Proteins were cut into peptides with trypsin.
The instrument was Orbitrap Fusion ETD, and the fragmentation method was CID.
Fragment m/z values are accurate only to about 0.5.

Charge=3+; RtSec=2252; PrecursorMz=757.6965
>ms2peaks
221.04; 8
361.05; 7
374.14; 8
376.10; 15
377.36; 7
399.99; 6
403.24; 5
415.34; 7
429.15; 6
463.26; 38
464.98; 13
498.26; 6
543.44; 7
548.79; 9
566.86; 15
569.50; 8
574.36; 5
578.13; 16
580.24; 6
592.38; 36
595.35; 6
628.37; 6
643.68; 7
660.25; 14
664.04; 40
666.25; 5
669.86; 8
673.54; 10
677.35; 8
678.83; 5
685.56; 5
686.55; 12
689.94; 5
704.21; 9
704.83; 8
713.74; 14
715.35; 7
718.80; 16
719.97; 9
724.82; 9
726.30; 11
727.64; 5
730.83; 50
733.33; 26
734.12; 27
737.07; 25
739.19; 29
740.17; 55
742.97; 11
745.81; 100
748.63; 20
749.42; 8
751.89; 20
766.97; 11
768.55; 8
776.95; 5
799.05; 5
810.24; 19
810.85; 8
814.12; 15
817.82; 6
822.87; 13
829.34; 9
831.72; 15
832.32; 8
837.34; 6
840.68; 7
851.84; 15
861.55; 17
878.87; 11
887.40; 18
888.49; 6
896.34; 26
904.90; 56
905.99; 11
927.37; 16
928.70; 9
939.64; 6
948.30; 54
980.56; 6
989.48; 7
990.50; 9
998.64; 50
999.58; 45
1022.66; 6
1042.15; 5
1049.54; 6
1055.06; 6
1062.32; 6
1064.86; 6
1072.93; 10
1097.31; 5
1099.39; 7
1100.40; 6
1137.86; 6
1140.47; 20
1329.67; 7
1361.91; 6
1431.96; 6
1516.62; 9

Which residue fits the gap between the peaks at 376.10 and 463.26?
The residue mass of serine (S) is 87.03, which matches the gap of 87.16.

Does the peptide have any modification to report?
Yes. To report: a TMT 6/10/11-plex tag on K18.

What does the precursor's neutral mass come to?
2270.068 Da, found by subtracting 1.00728 from the m/z and multiplying the difference by 3.

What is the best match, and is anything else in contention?
  QFTSSTSYNRGDSTFESK[TMT6plex] (prob. 0.99)

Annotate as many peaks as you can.
904.90 → b(16)^2 or y(14)^2
948.30 → b(17)^2 or y(15)^2
998.64 → y(16)^2
664.04 → b(12)-H2O^2 or b(12)-NH3^2
463.26 → y(2)
592.38 → y(3)
739.19 → b(7) or y(4)
751.89 → parent-H2O^3
810.24 → y(12)^2
578.13 → b(10)-NH3^2 or b(10)-H2O^2
927.37 → y(6)
851.84 → y(13)-H2O^2
376.10 → y(1)
831.72 → b(15)-NH3^2 or b(15)-H2O^2
766.97 → y(11)^2 or b(14)^2
1099.39 → y(8)
628.37 → y(9)^2

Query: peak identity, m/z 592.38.
The peak at m/z 592.38 is assigned to y(3), which represents the last 3 residues (ESK), charge 1+.

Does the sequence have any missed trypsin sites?
1 skipped, after R10.

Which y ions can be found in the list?
y1, y2, y3, y6, y8, y9, y12 and y16.